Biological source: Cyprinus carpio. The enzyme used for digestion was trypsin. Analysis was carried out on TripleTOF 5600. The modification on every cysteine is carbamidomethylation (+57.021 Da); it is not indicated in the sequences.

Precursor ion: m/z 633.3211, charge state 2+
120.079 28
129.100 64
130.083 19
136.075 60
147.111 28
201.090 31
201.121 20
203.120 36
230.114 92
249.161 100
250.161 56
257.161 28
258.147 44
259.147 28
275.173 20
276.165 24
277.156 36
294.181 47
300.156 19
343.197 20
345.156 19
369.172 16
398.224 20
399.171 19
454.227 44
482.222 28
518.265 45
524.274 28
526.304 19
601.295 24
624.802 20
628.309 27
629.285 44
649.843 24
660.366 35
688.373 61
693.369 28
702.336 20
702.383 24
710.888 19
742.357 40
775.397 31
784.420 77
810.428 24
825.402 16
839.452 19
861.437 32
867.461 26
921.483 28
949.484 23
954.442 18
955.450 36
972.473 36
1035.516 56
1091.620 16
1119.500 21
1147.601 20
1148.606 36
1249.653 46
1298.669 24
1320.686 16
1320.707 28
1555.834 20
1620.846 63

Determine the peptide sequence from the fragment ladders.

With a charge of 2+, the precursor at m/z 633.3211 amounts to 1264.628 Da as a neutral molecule.

y ions read from the C-terminal end; the starting point is water plus a proton (19.018):
y1 147.111: +128.093 = K
y2 294.181: +147.070 = F
y4 524.274: +230.093 = a gap that fits E + T, or M + V (order open)
y6 784.420: +260.146 = a gap that fits F + L/I (order open)
y7 921.483: +137.063 = H
y8 1035.516: +114.033 = N
The last y ion falls 230.12 short of MH+, which corresponds to a gap that fits M + V (order open)

The b ladder begins at 1.007 (a proton) and is read from the N-terminus:
b ion 345.156: +344.149 = a gap of unknown composition
b ion 482.222: +137.066 = H
b ion 629.285: +147.063 = F
b ion 742.357: +113.072 = L/I

Reading, N- to C-terminus: [230.12]NHFL[230.093]FK (unresolved stretches are given as masses). L = Leu or Ile.

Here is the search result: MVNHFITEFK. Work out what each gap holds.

230.12 = MV (calculated 230.109)
230.093 = TE (calculated 230.090)
Peptide mass: 1264.627 Da (calculated).

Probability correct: 0.99
Fragment annotation: 147.11 [y1 +K], 294.18 [y2 +F], 524.27 [y4 +TE], 784.42 [y6 +FI], 921.48 [y7 +H], 1035.52 [y8 +N], 518.27 [y8^2+], 345.16 [b3 +MVN], 482.22 [b4 +H], 629.29 [b5 +F], 742.36 [b6 +I], 972.47 [b8 +TE], 129.10 [y1-H2O], 277.16 [y2-NH3], 825.40 [b7-H2O], 954.44 [b8-H2O], 955.45 [b8-NH3], 203.12 [a2], 624.80 [parent-NH3^2+], 120.08 [Imm-F]